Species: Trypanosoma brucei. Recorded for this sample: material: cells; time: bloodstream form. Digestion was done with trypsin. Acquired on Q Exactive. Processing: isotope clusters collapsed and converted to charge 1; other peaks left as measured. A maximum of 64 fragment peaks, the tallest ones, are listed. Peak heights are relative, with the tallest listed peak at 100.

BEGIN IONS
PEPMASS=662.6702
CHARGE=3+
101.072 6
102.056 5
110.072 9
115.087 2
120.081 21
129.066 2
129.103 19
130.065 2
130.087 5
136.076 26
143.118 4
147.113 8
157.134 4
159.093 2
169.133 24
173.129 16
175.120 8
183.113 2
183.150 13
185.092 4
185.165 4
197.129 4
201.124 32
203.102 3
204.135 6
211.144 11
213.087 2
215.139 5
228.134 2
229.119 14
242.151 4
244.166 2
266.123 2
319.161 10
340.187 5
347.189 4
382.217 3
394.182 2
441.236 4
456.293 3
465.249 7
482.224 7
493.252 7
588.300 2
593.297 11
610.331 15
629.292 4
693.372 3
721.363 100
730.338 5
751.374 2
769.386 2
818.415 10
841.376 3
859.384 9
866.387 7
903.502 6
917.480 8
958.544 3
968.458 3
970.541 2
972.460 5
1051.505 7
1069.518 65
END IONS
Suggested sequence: DIVHQQPVPLETFYN[Deamidated]GK
How sure: firm
Intensity explained: 80%
Backbone bonds with an ion: 14 of 16
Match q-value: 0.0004
Taxon: Trypanosoma brucei
Measured neutral mass: 1984.989 Da
Fragment matches:
721.363 → b6
1069.518 → y9
201.124 → a2
136.076 → imm. Y
169.133 → internal-PV-CO
120.081 → imm. F
129.103 → y1-H2O
229.119 → b2
183.150 → internal-PL-CO
593.297 → b5
211.144 → internal-PL
818.415 → b7
319.161 → y3
110.072 → imm. H
859.384 → y7
147.113 → y1
917.480 → b8
465.249 → b4
482.224 → y4
1051.505 → y9-H2O
493.252 → internal-VHQQ
204.135 → y2
101.072 → imm. Q
730.338 → y6
102.056 → imm. E
340.187 → internal-PLE
130.087 → y1-NH3
972.460 → y8
197.129 → internal-PV
441.236 → internal-PLET
629.292 → y5
841.376 → y7-H2O
693.372 → a6
394.182 → internal-HQQ
588.300 → internal-PLETF
266.123 → internal-HQ